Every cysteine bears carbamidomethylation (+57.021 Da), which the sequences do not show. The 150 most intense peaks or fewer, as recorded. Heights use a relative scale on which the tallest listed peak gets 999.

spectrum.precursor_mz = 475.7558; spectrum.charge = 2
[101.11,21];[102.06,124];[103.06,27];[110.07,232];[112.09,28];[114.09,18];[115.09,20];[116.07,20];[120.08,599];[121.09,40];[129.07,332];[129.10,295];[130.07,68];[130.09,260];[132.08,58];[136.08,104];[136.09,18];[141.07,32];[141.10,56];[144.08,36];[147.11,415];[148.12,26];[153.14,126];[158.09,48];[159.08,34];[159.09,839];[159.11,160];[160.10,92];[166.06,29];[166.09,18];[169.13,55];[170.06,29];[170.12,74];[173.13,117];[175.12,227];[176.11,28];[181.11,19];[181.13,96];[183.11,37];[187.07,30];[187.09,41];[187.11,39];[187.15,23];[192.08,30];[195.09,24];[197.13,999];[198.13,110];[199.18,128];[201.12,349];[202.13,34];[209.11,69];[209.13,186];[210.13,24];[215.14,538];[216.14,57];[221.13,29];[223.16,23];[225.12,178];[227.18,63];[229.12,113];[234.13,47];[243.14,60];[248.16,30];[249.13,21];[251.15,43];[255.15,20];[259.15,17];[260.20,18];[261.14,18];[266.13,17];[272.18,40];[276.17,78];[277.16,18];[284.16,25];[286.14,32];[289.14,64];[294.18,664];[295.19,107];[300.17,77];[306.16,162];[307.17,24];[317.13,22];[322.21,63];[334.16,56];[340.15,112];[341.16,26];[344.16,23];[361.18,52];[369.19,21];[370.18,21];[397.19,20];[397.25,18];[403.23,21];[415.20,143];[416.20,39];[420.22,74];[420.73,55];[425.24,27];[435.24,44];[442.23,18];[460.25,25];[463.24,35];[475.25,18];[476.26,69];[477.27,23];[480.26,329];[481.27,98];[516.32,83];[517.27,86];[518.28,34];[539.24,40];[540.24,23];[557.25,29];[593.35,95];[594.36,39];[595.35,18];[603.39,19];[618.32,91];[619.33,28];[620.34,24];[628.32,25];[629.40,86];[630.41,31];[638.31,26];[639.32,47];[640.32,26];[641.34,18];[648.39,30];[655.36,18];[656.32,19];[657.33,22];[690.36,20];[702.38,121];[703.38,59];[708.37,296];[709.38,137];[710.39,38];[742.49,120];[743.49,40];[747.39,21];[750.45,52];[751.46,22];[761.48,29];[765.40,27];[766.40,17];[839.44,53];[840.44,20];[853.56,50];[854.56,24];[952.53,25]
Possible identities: {"EIDLWFK": "confident"}
Modifications: none | Elemental formula: C47H67N9O12 | Theoretical neutral mass: 949.4909 Da | Cleavages seen: 5 of 6 | Source protein: Nucleoside diphosphate kinase (NDK1, Q9UR66) | Protein's organism: Candida albicans | Neutral mass: 949.497 Da | Residues whose order the peaks leave open: E1-I2
Explained peaks: 101.11 imm. K | 102.06 a1 | 120.08 imm. F | 121.09 imm. F 13C | 129.10 y1-H2O | 130.09 y1-NH3 | 147.11 y1 | 148.12 y1 13C | 159.09 imm. W | 160.10 imm. W 13C | 201.12 int ID-CO | 202.13 int ID-CO 13C | 215.14 a2 | 216.14 a2 13C | 225.12 b2-H2O | 229.12 int ID | 243.14 b2 | 272.18 int LW-CO | 276.17 y2-H2O | 277.16 y2-NH3 | 294.18 y2 | 295.19 y2 13C | 300.17 int LW | 306.16 int WF-CO | 307.17 int WF-CO 13C | 334.16 int WF | 340.15 b3-H2O | 341.16 b3-H2O 13C | 415.20 int DLW | 416.20 int DLW 13C | 463.24 y3-NH3 | 480.26 y3 | 481.27 y3 13C | 593.35 y4 | 594.36 y4 13C | 639.32 b5-H2O | 640.32 b5-H2O 13C | 657.33 b5 | 690.36 y5-H2O | 708.37 y5 | 709.38 y5 13C | 710.39 y5 13C2

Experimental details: Origin (species): Candida albicans. Sample conditions: material: isolated mitochondria; extract: FASP trypsin digest. Peptides were generated by digestion with trypsin. MS/MS on LTQ Orbitrap Elite, fragmentation by HCD.